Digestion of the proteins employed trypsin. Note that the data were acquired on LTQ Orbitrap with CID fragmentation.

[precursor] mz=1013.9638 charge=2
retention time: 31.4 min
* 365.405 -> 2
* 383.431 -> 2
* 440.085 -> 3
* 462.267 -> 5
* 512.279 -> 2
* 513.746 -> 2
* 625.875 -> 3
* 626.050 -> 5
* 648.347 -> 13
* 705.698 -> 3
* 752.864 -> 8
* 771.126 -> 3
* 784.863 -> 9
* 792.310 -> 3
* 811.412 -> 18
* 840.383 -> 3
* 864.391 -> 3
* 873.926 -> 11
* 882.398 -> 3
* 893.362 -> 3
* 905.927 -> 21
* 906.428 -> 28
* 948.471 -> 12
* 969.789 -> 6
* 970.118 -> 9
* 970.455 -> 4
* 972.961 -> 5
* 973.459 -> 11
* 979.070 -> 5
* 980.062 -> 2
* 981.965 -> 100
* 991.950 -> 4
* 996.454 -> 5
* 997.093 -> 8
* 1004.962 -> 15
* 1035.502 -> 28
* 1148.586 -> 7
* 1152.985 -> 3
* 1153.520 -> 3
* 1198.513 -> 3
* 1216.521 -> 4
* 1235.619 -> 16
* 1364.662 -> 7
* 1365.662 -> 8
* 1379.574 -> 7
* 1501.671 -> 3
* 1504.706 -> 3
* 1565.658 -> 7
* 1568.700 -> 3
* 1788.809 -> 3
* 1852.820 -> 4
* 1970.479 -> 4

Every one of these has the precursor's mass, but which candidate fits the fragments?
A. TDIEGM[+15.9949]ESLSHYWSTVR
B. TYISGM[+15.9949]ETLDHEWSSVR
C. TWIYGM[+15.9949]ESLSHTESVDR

A, which is TDIEGM[+15.9949]ESLSHYWSTVR. The number of matched b and y ions is 15 for A, 1 for B and 1 for C.

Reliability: 0.99
Interpreted peaks:
  462.27 y4
  648.35 y5
  752.86 y13-CH4SO++
  784.86 y13++
  792.31 b7
  811.41 y6
  840.38 y14-H2O++
  873.93 y15-CH4SO++
  905.93 y15++
  906.43 y15++ 13C
  948.47 y7
  981.97 parent-CH4SO++
  1004.96 parent-H2O++
  1035.50 y8
  1148.59 y9
  1198.51 b11-H2O
  1216.52 b11
  1235.62 y10
  1364.66 y11
  1365.66 y11 13C
  1379.57 b12
  1501.67 b13-CH4SO
  1565.66 b13
  1788.81 b16-CH4SO
  1852.82 b16